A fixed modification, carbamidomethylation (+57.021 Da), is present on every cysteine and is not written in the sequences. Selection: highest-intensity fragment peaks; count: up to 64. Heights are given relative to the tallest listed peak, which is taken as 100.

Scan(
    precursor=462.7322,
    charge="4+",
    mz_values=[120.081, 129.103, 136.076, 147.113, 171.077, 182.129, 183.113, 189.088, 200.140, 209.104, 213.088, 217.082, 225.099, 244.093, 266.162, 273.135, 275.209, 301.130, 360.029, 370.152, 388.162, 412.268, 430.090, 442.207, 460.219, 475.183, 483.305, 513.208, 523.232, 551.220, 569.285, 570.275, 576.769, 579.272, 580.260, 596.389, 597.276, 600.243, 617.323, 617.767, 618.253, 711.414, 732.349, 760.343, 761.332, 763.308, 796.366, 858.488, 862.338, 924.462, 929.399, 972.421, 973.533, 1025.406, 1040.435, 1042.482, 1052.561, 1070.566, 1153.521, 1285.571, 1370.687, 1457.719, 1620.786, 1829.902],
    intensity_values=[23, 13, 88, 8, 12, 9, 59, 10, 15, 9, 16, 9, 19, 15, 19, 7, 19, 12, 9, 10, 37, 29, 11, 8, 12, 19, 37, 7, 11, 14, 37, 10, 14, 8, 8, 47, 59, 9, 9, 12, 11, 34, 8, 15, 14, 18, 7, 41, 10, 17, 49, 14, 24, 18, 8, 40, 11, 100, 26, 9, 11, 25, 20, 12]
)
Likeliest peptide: QVYSHYPDFDLAHKK (near certain)
Molecular formula: C86H122N22O24; Mass error: -0.3 ppm; Cleavages seen: 12 of 14; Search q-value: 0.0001; Stretches of unproven order: Q1-V2, P7-D8
Annotated peaks: 120.081 -> imm(F), 129.103 -> y1-H2O, 136.076 -> imm(Y), 147.113 -> y1, 200.140 -> a2, 209.104 -> internal AH, 213.088 -> internal PD, 225.099 -> internal SH, 266.162 -> internal HK, 273.135 -> internal HY-CO, 275.209 -> y2, 301.130 -> internal HY, 370.152 -> internal YSH-H2O, 388.162 -> internal YSH, 412.268 -> y3, 460.219 -> b4-H2O, 475.183 -> internal PDFD, 483.305 -> y4, 513.208 -> internal HYPD, 596.389 -> y5, 597.276 -> b5-H2O, 617.323 -> y10++, 617.767 -> b10-H2O++, 618.253 -> b10-NH3++, 711.414 -> y6, 760.343 -> b6-H2O, 761.332 -> b6-NH3, 858.488 -> y7, 924.462 -> p++, 972.421 -> b8-H2O, 1052.561 -> y9-H2O, 1070.566 -> y9, 1370.687 -> y11, 1457.719 -> y12, 1620.786 -> y13

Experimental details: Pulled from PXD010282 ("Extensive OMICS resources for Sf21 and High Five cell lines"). Species in the dataset: Spodoptera frugiperda and Trichoplusia ni. The sample: strain: High Five; material: cells; extract: tryptic peptides, high pH reversed-phase prefractionated; method: MaxQuant Andromeda peak list, HCD FTMS. Digestion enzyme: trypsin. Fragment peaks have been charge-reduced to 1+ wherever their charge could be determined.